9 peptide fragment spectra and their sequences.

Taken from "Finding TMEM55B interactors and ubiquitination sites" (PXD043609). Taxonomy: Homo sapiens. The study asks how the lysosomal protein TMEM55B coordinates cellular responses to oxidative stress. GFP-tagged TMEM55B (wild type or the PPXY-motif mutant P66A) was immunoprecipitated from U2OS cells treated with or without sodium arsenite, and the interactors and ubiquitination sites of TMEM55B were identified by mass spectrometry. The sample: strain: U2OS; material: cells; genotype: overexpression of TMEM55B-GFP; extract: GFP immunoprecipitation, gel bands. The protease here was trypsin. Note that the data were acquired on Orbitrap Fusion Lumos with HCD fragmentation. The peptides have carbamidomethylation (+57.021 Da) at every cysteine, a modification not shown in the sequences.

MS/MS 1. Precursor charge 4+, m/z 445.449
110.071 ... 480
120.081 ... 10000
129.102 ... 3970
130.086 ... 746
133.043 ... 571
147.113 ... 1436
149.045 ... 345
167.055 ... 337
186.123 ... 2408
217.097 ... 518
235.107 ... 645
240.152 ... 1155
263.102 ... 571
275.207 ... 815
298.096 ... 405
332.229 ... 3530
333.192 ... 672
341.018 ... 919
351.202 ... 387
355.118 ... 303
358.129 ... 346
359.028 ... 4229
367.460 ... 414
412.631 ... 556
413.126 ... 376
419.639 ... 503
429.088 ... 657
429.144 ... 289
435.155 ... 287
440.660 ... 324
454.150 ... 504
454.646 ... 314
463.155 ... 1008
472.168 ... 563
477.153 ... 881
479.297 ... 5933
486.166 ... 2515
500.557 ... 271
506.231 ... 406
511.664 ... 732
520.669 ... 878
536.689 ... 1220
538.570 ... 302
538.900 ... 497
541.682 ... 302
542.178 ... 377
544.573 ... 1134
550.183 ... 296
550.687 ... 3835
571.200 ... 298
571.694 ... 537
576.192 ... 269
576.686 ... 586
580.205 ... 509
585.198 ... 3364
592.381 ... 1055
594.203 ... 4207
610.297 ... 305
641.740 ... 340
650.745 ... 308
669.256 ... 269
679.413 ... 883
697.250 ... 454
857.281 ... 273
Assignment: FDCHHCNESLFGKK
Posterior probability: 0.99
Monoisotopic mass: 1777.7665 Da
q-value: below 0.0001
From protein: Four and a half LIM domains protein 2 (FHL2, Q14192)
Taxon: Homo sapiens
Labelled peaks:
110.07,immonium H
120.08,immonium F
129.10,y1-H2O
130.09,y1-NH3
133.04,immonium C(cam)
147.11,y1
186.12,int(GK)
235.11,a2
240.15,y4 2+
263.10,b2
275.21,y2
298.10,int(CH)
332.23,y3
333.19,int(FGK)
367.46,b8 3+
413.13,int(DCH)
429.14,b6 2+
435.16,int(CHH)
479.30,y4
486.17,b7 2+
506.23,y12 3+
541.68,b8-H2O 2+
542.18,b4-H2O
544.57,y13 3+
550.18,int(DCHH)
550.69,b8 2+
585.20,b9-H2O 2+
592.38,y5
594.20,b9 2+
610.30,y10 2+
641.74,b10-H2O 2+
650.75,b10 2+
669.26,a5
679.41,y6
697.25,b5
857.28,b6

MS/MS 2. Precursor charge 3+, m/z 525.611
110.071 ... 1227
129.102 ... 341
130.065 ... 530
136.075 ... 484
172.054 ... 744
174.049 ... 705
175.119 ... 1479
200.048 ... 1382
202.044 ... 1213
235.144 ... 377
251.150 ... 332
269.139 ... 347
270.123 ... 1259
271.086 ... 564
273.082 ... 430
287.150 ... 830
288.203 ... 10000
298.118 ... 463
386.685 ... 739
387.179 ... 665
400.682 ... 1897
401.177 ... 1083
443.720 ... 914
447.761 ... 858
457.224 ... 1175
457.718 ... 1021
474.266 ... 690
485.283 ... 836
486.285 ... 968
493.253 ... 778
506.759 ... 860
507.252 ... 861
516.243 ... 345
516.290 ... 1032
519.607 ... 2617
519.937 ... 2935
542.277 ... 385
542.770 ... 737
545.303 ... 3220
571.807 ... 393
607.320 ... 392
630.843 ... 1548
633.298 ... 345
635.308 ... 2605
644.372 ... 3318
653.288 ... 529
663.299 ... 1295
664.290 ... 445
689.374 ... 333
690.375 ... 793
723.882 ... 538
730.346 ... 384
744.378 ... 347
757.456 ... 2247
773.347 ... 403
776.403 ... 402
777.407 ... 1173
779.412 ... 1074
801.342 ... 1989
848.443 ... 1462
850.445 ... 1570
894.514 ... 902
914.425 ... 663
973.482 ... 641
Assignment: QWTQHHLVAADIR
Posterior probability: 0.99
Monoisotopic mass: 1573.8114 Da
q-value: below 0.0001
From protein: Neurogenic locus notch homolog protein 3 (NOTCH3, Q9UM47)
Taxon: Homo sapiens
Labelled peaks:
110.07,immonium H
175.12,y1
251.15,int(HL)
287.15,a2
288.20,y2
298.12,b2-NH3
400.68,b6-H2O 2+
401.18,b6-NH3 2+
447.76,y8 2+
457.22,b7-H2O 2+
457.72,b7-NH3 2+
474.27,y4
506.76,b8-H2O 2+
507.25,b8-NH3 2+
516.29,y9 2+
519.61,prec-H2O 3+
519.94,prec-NH3 3+
542.28,b9-H2O 2+
542.77,b9-NH3 2+
545.30,y5
571.81,y10-NH3 2+
630.84,y11 2+
635.31,b11-H2O 2+
644.37,y6
663.30,b5-H2O
723.88,y12 2+
757.46,y7
801.34,b6-NH3
894.51,y8
914.43,b7-NH3

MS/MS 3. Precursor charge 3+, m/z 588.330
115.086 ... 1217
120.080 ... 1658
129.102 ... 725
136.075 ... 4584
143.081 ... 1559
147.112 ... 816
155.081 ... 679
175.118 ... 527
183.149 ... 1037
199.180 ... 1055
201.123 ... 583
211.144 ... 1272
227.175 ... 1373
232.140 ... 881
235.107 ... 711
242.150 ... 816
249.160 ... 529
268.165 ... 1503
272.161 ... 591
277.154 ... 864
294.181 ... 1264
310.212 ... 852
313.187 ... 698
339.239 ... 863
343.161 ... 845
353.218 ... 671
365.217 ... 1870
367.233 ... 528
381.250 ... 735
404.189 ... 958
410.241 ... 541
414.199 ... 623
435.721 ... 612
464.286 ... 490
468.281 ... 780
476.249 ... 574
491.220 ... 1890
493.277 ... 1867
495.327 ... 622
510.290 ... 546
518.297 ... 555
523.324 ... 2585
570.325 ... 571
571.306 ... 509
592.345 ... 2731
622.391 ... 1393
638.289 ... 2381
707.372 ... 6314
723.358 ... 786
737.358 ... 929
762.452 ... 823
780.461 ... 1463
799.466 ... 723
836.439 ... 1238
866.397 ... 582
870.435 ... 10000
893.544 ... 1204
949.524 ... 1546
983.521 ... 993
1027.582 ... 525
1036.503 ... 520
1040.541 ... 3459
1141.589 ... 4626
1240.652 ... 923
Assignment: AALGPLVTGLYDVQAFK
Posterior probability: 0.99
Monoisotopic mass: 1761.9665 Da
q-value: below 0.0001
From protein: Uridine 5'-monophosphate synthase (UMPS, P11172)
Taxon: Homo sapiens
Labelled peaks:
115.09,a2
120.08,immonium F
129.10,y1-H2O
136.08,immonium Y
143.08,b2
147.11,y1
155.08,int(GP)
183.15,int(PL-CO)
201.12,int(VT)
211.14,int(PL)
242.15,int(ALG)
268.17,int(LGP)
272.16,int(TGL)
277.15,y2-NH3
294.18,y2
310.21,int(PLV)
313.19,b4
343.16,int(DVQ)
365.22,y3
367.23,int(GPLV)
381.25,int(LGPL)
410.24,b5
414.20,int(DVQA)
435.72,y7 2+
468.28,int(PLVTG)
476.25,y4-NH3
493.28,y4
495.33,a6
523.32,b6
592.35,y5
622.39,b7
707.37,y6
762.45,b9-H2O
780.46,b9
870.44,y7
893.54,b10
983.52,y8
1040.54,y9
1141.59,y10
1240.65,y11

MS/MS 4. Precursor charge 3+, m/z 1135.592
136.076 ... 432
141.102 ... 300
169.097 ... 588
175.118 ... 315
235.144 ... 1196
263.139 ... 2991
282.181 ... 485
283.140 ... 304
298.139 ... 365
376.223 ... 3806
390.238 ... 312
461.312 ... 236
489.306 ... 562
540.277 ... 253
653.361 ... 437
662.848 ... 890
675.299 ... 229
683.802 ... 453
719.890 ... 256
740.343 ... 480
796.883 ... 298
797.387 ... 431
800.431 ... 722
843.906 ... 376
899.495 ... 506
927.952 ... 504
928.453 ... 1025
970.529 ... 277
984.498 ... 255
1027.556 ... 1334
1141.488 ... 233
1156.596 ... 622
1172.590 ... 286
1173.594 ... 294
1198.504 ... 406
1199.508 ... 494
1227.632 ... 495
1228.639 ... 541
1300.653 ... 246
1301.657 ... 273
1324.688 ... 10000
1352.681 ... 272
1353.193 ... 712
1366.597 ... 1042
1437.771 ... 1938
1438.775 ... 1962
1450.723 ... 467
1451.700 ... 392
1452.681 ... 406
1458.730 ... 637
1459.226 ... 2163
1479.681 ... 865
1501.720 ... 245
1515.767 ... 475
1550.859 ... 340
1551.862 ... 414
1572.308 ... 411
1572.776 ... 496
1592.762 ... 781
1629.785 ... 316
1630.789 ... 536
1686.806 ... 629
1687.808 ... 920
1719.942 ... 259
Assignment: VYLLPDGREEGAGGSAGGPALLPAEGAVFLTTYR
Posterior probability: 0.99
Monoisotopic mass: 3403.7412 Da
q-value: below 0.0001
From protein: Myotubularin-related protein 5 (SBF1, O95248)
Taxon: Homo sapiens
Labelled peaks:
136.08,immonium Y
141.10,int(PA-CO)
169.10,int(PA)
175.12,y1
235.14,a2
263.14,b2
282.18,int(PAL)
283.14,int(AGGP)
298.14,int(PAE)
376.22,b3
390.24,int(YLL)
461.31,a4
489.31,b4
540.28,y4
653.36,y5
662.85,y12 2+
800.43,y6
843.91,b18 2+
899.50,y7
927.95,b20 2+
928.45,b20 2+ iso1
970.53,y8
984.50,b21 2+
1027.56,y9
1156.60,y10
1172.59,b10
1173.59,b10 iso1
1227.63,y11
1228.64,y11 iso1
1300.65,b12
1301.66,b12 iso1
1324.69,y12
1352.68,y28 2+
1353.19,y28 2+ iso1
1437.77,y13
1438.78,y13 iso1
1458.73,y30 2+
1501.72,b15
1550.86,y14
1551.86,y14 iso1
1572.78,b16
1629.79,b17
1630.79,b17 iso1
1686.81,b18
1687.81,b18 iso1

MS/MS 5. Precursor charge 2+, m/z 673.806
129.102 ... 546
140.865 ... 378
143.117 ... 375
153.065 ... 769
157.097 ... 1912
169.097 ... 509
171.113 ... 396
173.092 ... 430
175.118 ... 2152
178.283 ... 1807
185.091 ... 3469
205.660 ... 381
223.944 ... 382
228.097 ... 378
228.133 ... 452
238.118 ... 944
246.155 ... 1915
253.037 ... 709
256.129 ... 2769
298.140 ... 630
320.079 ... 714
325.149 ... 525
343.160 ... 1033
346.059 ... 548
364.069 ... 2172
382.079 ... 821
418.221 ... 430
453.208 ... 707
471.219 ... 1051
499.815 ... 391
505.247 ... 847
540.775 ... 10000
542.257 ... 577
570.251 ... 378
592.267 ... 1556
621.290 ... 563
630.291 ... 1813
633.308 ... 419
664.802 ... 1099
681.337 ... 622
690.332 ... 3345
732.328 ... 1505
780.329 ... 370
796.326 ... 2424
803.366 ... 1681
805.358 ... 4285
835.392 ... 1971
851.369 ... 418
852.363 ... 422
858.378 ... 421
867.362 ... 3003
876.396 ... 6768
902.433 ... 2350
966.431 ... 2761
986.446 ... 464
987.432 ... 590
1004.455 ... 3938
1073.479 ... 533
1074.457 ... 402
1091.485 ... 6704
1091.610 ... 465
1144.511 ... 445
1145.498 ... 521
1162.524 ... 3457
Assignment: SPASQADGQSGWR
Posterior probability: 0.99
Monoisotopic mass: 1345.6011 Da
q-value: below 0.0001
From protein: Transcriptional repressor NF-X1 (NFX1, Q12986)
Taxon: Homo sapiens
Labelled peaks:
157.10,a2
169.10,int(PA)
175.12,y1
185.09,b2
228.13,a3
238.12,b3-H2O
256.13,b3
325.15,b4-H2O
343.16,b4
418.22,y3
453.21,b5-H2O
471.22,b5
505.25,y4
542.26,b6
570.25,int(PASQAD)
621.29,y12-H2O 2+
630.29,y12 2+
633.31,y5
664.80,prec-H2O 2+
690.33,y6
805.36,y7
858.38,y8-H2O
876.40,y8
986.45,y9-H2O
987.43,y9-NH3
1004.46,y9
1073.48,y10-H2O
1074.46,y10-NH3
1091.49,y10
1144.51,y11-H2O
1145.50,y11-NH3
1162.52,y11

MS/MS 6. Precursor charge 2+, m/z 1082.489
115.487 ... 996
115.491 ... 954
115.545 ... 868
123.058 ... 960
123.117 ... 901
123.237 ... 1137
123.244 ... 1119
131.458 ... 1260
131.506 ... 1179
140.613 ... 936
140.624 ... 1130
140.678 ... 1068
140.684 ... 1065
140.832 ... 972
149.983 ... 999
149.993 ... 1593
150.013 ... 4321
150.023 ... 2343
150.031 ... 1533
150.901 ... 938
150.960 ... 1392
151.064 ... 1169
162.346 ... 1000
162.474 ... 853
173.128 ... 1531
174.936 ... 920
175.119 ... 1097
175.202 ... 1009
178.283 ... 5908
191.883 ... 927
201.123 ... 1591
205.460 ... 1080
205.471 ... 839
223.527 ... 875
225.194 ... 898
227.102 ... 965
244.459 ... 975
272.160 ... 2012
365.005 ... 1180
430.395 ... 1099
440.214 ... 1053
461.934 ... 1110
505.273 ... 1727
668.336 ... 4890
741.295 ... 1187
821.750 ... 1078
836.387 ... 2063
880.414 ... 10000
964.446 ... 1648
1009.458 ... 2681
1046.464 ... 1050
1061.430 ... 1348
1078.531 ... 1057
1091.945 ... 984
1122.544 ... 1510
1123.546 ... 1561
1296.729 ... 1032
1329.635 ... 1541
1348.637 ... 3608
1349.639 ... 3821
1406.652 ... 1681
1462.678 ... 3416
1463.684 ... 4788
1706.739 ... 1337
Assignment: SLAADDEGGPELEPDYGTATR
Posterior probability: 0.99
Monoisotopic mass: 2162.9604 Da
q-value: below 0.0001
From protein: Splicing regulator ARVCF (ARVCF, O00192)
Taxon: Homo sapiens
Labelled peaks:
173.13,a2
175.12,y1
201.12,b2
272.16,b3
440.21,b5-H2O
505.27,y5
668.34,y6
880.41,y8
1009.46,y9
1122.54,y10
1123.55,y10 iso1
1348.64,y12
1349.64,y12 iso1
1462.68,y14
1463.68,y14 iso1
1706.74,y16

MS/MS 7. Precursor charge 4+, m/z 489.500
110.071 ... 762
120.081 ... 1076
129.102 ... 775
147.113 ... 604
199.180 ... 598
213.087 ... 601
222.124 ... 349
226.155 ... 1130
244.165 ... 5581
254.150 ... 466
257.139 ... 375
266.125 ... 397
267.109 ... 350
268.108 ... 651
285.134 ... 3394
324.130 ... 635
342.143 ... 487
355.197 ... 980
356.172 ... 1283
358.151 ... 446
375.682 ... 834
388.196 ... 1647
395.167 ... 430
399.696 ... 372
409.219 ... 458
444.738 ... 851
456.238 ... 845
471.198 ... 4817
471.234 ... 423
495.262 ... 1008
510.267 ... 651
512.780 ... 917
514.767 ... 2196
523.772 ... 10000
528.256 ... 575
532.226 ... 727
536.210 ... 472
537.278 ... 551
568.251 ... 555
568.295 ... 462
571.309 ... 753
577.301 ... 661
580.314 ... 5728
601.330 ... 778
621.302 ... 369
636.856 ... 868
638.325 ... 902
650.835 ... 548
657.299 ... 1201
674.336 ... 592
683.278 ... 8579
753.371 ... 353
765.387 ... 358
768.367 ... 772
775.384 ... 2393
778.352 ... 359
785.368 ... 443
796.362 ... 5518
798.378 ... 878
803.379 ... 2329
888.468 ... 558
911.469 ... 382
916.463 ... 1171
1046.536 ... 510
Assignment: FHADPDIIGTIHQHEPK
Posterior probability: 0.99
Monoisotopic mass: 1953.9697 Da
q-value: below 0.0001
From protein: Sterol regulatory element-binding protein cleavage-activating protein (SCAP, Q12770)
Taxon: Homo sapiens
Labelled peaks:
110.07,immonium H
120.08,immonium F
129.10,y1-H2O
147.11,y1
213.09,int(DP)
226.16,y2-H2O
244.17,y2
257.14,a2
266.13,int(HQ)
267.11,int(HE)
285.13,b2
324.13,int(HAD)
342.14,b6 2+
355.20,y3-H2O
356.17,b3
388.20,y6 2+
395.17,int(QHE)
409.22,int(GTIH)
444.74,y7 2+
471.20,b4
495.26,y8 2+
510.27,y4
514.77,y9-H2O 2+
523.77,y9 2+
532.23,int(HQHE)
568.25,b5
571.31,y10-H2O 2+
580.31,y10 2+
621.30,y5-NH3
636.86,y11 2+
638.33,y5
683.28,b6
768.37,a7
775.38,y6
778.35,b7-H2O
796.36,b7
888.47,y7
1046.54,y9

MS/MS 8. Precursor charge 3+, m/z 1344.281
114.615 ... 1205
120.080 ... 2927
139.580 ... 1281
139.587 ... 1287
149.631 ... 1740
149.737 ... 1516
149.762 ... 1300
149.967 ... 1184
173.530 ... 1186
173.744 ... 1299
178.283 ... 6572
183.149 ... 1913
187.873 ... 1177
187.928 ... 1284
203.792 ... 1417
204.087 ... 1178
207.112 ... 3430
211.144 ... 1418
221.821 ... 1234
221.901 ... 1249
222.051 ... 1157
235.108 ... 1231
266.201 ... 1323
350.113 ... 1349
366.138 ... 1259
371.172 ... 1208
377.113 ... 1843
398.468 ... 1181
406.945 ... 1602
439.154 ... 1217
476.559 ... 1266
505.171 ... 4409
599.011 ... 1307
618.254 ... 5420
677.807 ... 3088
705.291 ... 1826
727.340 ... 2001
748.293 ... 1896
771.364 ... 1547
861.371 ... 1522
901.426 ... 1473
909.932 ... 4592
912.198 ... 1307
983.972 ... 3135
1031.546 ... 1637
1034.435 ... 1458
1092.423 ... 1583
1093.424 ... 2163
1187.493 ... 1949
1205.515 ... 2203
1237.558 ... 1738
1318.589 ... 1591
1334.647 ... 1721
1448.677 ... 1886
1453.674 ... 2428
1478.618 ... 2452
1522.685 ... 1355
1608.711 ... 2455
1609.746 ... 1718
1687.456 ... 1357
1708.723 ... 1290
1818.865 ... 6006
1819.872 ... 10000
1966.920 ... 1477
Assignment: CSEQLSSGQDILCGDSSGALFPLCNSSELTSHQVSFL
Posterior probability: 0.90
Monoisotopic mass: 4029.8030 Da
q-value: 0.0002
From protein: Isoform 2 of Protocadherin gamma-B4 (PCDHGB4, Q9UN71-2)
Taxon: Homo sapiens
Labelled peaks:
120.08,immonium F
371.17,int(PLC)
377.11,b3
505.17,b4
618.25,b5
705.29,b6
901.43,y8-NH3
909.93,y16 2+
1031.55,y9
1092.42,b10
1187.49,b11-H2O
1205.52,b11
1318.59,b12
1334.65,y12
1448.68,y13
1478.62,b13
1608.71,y14
1818.87,y16
1819.87,y16 iso1

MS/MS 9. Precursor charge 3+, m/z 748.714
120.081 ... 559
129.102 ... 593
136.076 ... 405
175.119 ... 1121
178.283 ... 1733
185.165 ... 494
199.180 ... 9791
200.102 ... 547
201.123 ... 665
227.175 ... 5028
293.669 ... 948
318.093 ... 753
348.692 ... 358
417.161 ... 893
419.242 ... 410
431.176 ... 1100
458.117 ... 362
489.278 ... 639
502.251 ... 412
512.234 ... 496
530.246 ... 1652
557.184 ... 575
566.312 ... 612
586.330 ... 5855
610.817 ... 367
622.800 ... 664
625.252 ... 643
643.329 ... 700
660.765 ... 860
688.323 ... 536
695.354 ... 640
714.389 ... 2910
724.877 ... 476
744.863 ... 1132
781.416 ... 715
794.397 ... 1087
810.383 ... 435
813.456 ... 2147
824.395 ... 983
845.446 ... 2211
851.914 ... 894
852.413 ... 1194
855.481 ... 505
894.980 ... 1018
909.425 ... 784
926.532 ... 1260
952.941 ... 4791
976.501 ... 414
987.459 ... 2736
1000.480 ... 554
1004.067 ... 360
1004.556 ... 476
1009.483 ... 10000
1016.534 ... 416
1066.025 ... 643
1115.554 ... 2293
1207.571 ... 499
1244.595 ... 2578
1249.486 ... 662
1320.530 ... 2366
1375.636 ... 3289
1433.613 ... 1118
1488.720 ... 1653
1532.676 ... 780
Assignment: LILSDDVLMEKYEEFMLR
Posterior probability: 0.99
Monoisotopic mass: 2243.1218 Da
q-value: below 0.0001
From protein: E3 ubiquitin-protein ligase RNF19A (RNF19A, Q9NV58)
Taxon: Homo sapiens
Labelled peaks:
120.08,immonium F
136.08,immonium Y
175.12,y1
199.18,a2
201.12,int(LS)
227.18,b2
318.09,int(SDD)
417.16,int(SDDV)
419.24,y3
431.18,int(LSDD)
566.31,y4
622.80,y9 2+
688.32,y10 2+
695.35,y5
744.86,y11 2+
794.40,y12 2+
824.40,y6
851.91,y13 2+
852.41,y13 2+ iso1
909.43,y14 2+
952.94,y15 2+
987.46,y7
1000.48,y16-H2O 2+
1009.48,y16 2+
1066.03,y17 2+
1115.55,y8
1244.60,y9
1375.64,y10
1488.72,y11